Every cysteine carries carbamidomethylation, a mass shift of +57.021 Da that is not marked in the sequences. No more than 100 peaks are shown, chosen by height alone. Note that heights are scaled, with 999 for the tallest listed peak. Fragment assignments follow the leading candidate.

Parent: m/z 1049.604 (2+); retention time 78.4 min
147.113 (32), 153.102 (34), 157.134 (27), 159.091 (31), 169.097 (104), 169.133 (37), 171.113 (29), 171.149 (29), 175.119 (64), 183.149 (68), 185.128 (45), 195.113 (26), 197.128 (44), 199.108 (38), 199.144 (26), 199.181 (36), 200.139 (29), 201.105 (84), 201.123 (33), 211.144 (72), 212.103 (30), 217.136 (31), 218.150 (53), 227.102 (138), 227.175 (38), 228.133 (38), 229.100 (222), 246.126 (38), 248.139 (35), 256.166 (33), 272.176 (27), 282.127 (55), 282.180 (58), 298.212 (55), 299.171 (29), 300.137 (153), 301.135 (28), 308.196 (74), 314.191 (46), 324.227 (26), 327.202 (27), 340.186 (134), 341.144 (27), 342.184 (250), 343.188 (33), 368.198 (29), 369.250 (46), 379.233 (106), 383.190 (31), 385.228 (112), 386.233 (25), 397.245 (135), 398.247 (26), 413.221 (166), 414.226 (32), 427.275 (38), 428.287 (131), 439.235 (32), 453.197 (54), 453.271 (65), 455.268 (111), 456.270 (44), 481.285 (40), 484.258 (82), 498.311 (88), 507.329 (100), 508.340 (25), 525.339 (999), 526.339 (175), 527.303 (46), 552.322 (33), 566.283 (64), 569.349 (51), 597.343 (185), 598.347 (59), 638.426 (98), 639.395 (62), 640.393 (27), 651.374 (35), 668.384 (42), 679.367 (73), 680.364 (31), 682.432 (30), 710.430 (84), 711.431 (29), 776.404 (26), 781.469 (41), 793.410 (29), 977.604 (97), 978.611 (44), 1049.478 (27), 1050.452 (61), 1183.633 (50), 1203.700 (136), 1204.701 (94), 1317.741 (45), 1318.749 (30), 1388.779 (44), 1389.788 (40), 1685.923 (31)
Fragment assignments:
y1 +K: 147.11
y2 +A: 218.15
y4 +PL: 428.29
y5 +P: 525.34
y6 +L: 638.43
y9 +PEI: 977.60
y11 +PE: 1203.70
y12 +N: 1317.74
y13 +A: 1388.78
b2 +AP: 169.10
b3 +M: 300.14
b4 +I: 413.22
b6 +LA: 597.34
b7 +L: 710.43
b8 +A: 781.47
y2-H2O: 200.14
y2-NH3: 201.12
b3-H2O: 282.13
a4: 385.23
a6: 569.35
a7: 682.43
int. ALA: 256.17
int. PLA: 282.18
int. ILA: 298.21
int. LAN: 299.17
int. LPP: 308.20
int. ILP: 324.23
int. PEI: 340.19
int. NPE: 341.14
int. PMI: 342.18
int. LALA: 369.25
int. PPLA: 379.23
int. PEPE: 453.20
int. PEIL: 453.27
int. PMIL: 455.27
int. PEPEI: 566.28
int. PMILAL: 639.40
int. PEPEIL: 679.37
int. PMI iso1: 343.19
a4 iso1: 386.23
b4 iso1: 414.23
int. PMIL iso1: 456.27
y5 iso1: 526.34
b6 iso1: 598.35
int. PMILAL iso1: 640.39
int. PEPEIL iso1: 680.36
b7 iso1: 711.43
y9 iso1: 978.61
y11 iso1: 1204.70
y12 iso1: 1318.75
y13 iso1: 1389.79
Top hit: APMILALANPEPEILPPLAK
Est. probability: 98%
Alternatives: none in contention
Mods: none | Elemental formula: C98H164N22O26S | Calculated mass: 2097.1908 Da | Explained intensity: 66% | Cleavages seen: 13 of 19 | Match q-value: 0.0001 | Protein match: NADP-dependent malic enzyme (maeB, P76558) | Precursor neutral mass: 2097.193 Da | Order not fixed by the main ion series: A1-P2, L5-A6, P10-E11, P12-I14, P17-L18

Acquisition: The sample under study is from Escherichia coli. Proteolytic enzyme: trypsin. The measurements used Q Exactive as the mass spectrometer and HCD for fragmentation.